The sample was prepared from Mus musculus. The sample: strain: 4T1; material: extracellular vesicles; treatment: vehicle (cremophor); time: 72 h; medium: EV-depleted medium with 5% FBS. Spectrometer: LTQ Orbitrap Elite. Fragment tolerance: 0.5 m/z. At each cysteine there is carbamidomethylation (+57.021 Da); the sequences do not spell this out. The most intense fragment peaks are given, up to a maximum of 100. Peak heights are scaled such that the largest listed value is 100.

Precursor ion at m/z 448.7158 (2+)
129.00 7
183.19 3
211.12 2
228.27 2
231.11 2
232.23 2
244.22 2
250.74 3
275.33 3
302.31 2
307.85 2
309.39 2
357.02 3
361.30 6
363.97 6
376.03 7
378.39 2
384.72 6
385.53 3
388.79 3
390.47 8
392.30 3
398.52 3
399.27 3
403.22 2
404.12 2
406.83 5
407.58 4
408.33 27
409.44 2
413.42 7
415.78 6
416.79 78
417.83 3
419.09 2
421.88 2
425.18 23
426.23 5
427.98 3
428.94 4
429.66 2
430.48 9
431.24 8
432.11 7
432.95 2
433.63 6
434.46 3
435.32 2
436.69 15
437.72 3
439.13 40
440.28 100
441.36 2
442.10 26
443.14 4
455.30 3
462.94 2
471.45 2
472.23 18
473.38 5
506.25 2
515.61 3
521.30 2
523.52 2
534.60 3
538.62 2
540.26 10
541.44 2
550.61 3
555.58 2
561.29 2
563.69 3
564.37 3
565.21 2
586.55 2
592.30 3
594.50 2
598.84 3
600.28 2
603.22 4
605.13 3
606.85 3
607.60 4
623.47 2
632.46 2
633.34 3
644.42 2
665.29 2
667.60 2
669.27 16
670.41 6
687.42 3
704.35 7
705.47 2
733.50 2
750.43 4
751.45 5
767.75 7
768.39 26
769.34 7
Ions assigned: 425.18 y3, 540.26 y4, 669.27 y5, 768.39 y6, 472.23 b4, 603.22 b5, 455.30 b4-NH3, 426.23 y3 isotope, 473.38 b4 isotope, 541.44 y4 isotope, 670.41 y5 isotope, 769.34 y6 isotope
Likeliest peptide: KVEDMM[Oxidation]K
Match confidence: 80%
Next best: something unlisted - 20%